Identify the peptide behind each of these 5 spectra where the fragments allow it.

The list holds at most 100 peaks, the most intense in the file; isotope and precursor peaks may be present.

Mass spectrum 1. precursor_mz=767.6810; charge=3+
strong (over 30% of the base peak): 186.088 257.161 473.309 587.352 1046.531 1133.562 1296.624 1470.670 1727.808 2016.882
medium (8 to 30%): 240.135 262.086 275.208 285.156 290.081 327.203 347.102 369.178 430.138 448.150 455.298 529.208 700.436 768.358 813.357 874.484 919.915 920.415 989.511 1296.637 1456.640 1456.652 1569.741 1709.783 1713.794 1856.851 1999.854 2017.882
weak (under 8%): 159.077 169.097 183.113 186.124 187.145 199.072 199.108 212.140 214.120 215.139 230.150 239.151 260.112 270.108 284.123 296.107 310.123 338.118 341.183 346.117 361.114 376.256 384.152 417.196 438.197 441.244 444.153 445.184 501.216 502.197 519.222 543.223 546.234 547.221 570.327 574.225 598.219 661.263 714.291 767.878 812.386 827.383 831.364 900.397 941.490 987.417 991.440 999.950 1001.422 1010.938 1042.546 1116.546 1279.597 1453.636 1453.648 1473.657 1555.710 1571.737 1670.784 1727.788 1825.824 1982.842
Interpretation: AGGVC[+57.0215]EGTVC[+57.0215]YSGD[+57.0215]MLNPTKK
How sure: 40%
Other possibilities: AGGVC[+57.0215]EGTVC[+57.0215]YSGDM[+57.0215]LNPTKK 30%
The site of the modification is ambiguous.
What each peak is for the leading candidate: {"1470.670": "y12", "473.309": "y4", "257.161": "a4", "2016.882": "y17", "1727.808": "y15", "186.088": "b3", "587.352": "y5", "290.081": "int C[+57.0215]E", "1856.851": "y16", "327.203": "int PTK", "285.156": "b4", "1569.741": "y13", "700.436": "y6", "347.102": "int C[+57.0215]EG", "1999.854": "y17-NH3", "275.208": "y2", "262.086": "int C[+57.0215]E-CO", "448.150": "int C[+57.0215]EGT", "920.415": "y16-H2O++ M+1", "919.915": "y16-H2O++", "455.298": "y4-H2O", "2017.882": "y17 M+1", "813.357": "b9-H2O", "1709.783": "y15-H2O", "714.291": "b8-H2O", "1670.784": "y14", "827.383": "y14-NH3++", "1453.648": "y12-NH3", "574.225": "b6", "570.327": "y5-NH3", "376.256": "y3", "214.120": "int GGV", "230.150": "int TK", "199.108": "int PT", "999.950": "y17-H2O++", "441.244": "int NPTK", "831.364": "b9", "445.184": "b5", "546.234": "a6", "212.140": "int TK-H2O", "1042.546": "y9-H2O", "159.077": "int GT"}

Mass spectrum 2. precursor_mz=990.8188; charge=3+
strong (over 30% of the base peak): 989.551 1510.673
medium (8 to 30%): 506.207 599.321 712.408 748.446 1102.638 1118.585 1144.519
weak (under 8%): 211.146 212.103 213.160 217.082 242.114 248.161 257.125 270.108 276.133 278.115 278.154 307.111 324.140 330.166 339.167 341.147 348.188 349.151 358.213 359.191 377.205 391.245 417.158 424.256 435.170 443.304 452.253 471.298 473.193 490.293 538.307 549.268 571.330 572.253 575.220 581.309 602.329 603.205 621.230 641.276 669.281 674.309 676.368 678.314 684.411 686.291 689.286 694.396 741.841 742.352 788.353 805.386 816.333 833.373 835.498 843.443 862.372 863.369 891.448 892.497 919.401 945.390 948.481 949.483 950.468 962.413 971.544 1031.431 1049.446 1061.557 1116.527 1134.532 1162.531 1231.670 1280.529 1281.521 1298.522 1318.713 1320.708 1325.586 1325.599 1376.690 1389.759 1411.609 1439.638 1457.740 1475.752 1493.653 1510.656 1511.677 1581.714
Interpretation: VLS[+27.9949]EDNFESLYNAAASEIPGSPIFIMK
How sure: 70%
Other possibilities: [+27.9949]-VLSEDNFESLYNAAASEIPGSPIFIMK 5%
The site of the modification is ambiguous.
What each peak is for the leading candidate: {"1510.673": "b13", "748.446": "y6", "1102.638": "y10", "599.321": "int PGSPIF", "1144.519": "b10-H2O", "1162.531": "b10", "892.497": "y8", "278.115": "int YN", "538.307": "y4", "1231.670": "y11", "452.253": "int PGSPI", "1318.713": "y12", "1439.638": "b12", "1493.653": "b13-NH3", "358.213": "int PIF", "278.154": "y2", "471.298": "int PIFI", "213.160": "b2", "1031.431": "b9-H2O", "1389.759": "y13", "962.413": "b8", "242.114": "int PGS", "1325.586": "b11", "217.082": "int ES", "833.373": "b7", "1581.714": "b14", "1049.446": "b9", "349.151": "int YNA", "971.544": "y9-H2O", "211.146": "int IP", "257.125": "int NAA", "1511.677": "b13 M+1", "572.253": "b5", "945.390": "b8-NH3", "669.281": "b6-NH3", "330.166": "int ESL", "1134.532": "a10", "339.167": "int PGSP"}

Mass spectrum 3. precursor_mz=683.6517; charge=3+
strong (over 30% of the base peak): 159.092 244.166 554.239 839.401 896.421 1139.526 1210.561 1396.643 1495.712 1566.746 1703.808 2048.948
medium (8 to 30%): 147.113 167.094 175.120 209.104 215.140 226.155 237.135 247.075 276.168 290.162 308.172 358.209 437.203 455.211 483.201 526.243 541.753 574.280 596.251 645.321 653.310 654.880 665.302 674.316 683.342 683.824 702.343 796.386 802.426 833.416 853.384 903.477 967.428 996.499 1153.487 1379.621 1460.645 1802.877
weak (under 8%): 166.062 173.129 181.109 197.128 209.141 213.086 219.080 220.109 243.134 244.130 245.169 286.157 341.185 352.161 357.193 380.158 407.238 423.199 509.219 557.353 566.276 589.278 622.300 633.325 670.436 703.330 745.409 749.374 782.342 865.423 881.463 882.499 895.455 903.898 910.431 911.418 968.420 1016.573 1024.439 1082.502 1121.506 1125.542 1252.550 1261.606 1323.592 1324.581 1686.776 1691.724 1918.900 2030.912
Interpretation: MDVHAVWAGWGH[+57.0215]ASENPK
How sure: 75%
What each peak is: {"1703.808": "y15", "2048.948": "precursor", "1566.746": "y14", "1396.643": "y12", "1139.526": "y10", "896.421": "y8", "244.166": "y2", "159.092": "immonium W", "1495.712": "y13", "554.239": "b5", "483.201": "b4", "247.075": "b2", "653.310": "b6", "455.211": "a4", "209.104": "int HA", "308.172": "int VHA", "237.135": "int VH", "645.321": "y6", "1802.877": "y16", "226.155": "y2-H2O", "574.280": "y5", "526.243": "a5", "1379.621": "y12-NH3", "147.113": "y1", "358.209": "y3", "541.753": "y9++", "1082.502": "y9", "357.193": "int AVW", "1121.506": "y10-H2O", "910.431": "b8", "352.161": "int DVH", "407.238": "int VHAV", "209.141": "int VH-CO", "181.109": "int HA-CO", "244.130": "y4++", "286.157": "int VW", "219.080": "a2", "423.199": "int DVHA", "341.185": "y3-NH3", "1686.776": "y15-NH3", "245.169": "y2 M+1"}

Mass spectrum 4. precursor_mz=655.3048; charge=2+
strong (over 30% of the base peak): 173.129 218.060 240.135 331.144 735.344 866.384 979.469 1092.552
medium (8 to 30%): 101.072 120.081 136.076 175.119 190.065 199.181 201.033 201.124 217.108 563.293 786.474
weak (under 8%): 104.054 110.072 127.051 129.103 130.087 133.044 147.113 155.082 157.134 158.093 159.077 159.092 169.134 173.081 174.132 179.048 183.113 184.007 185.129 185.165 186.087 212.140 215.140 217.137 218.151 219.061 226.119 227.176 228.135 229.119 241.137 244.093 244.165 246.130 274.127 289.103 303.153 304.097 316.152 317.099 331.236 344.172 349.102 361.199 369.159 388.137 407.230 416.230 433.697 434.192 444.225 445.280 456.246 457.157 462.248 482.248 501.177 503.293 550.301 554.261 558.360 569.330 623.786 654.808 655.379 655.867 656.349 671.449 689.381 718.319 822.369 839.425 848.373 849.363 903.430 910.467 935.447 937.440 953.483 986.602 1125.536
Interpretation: GC[+57.0215]LLMD[+57.0215]TTWR
How sure: 75%
What each peak is: {"866.384": "y6", "218.060": "b2", "979.469": "y7", "331.144": "b3", "735.344": "y5", "1092.552": "y8", "175.119": "y1", "190.065": "a2", "563.293": "y4", "199.181": "int LL-CO", "361.199": "y2", "462.248": "y3", "444.225": "b4", "159.092": "immonium W", "227.176": "int LL", "219.061": "b2 M+1", "344.172": "y2-NH3", "416.230": "a4", "718.319": "y5-NH3", "158.093": "y1-NH3", "304.097": "int MD[+57.0215]", "849.363": "y6-NH3", "104.054": "immonium M", "133.044": "immonium C(cam)", "848.373": "b7", "433.697": "y6++"}

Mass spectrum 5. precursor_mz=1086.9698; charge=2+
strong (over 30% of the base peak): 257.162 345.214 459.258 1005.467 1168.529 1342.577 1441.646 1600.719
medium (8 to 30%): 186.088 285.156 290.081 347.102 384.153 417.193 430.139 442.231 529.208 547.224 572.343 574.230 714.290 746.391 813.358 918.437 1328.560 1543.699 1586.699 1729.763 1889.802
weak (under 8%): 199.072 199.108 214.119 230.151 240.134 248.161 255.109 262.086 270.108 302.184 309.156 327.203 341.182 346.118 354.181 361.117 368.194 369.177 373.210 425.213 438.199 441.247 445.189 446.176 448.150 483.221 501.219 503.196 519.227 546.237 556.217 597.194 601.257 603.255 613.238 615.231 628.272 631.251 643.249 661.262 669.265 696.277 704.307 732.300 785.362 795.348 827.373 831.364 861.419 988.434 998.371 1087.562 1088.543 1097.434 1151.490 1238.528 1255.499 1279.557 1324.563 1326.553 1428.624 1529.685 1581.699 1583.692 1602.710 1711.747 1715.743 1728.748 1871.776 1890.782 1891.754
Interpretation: AGGVC[+57.0215]EGTVC[+57.0215]YSGD[+57.0215]MLNPTK
How sure: 45%
Other possibilities: AGGVC[+57.0215]EGTVC[+57.0215]YSGDM[+57.0215]LNPTK 25%
The site of the modification is ambiguous.
What each peak is for the leading candidate: {"1342.577": "y11", "345.214": "y3", "1441.646": "y12", "459.258": "y4", "257.162": "a4", "714.290": "b8-H2O", "813.358": "b9-H2O", "285.156": "b4", "290.081": "int C[+57.0215]E", "347.102": "int C[+57.0215]EG", "186.088": "b3", "574.230": "b6", "442.231": "y4-NH3", "572.343": "y5", "417.193": "a5", "732.300": "b8", "248.161": "y2", "448.150": "int C[+57.0215]EGT", "631.251": "b7", "327.203": "y3-H2O", "1711.747": "y15-NH3", "556.217": "b6-H2O", "445.189": "b5", "546.237": "a6", "361.117": "int GD[+57.0215]M", "831.364": "b9", "1871.776": "y16-NH3", "1581.699": "y14-H2O", "704.307": "a8", "613.238": "b7-H2O", "1324.563": "y11-H2O", "262.086": "int C[+57.0215]E-CO", "603.255": "a7", "441.247": "y4-H2O", "199.108": "int PT", "214.119": "int GGV", "230.151": "y2-H2O", "1728.748": "y15"}

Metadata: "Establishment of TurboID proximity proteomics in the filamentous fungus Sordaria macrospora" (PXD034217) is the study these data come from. The origin of the sample is Sordaria macrospora. Enzyme: trypsin. The instrument in this experiment was Q Exactive HF. These are deconvoluted peaks, so an ion of higher charge, the precursor included, can appear at its 1+ m/z.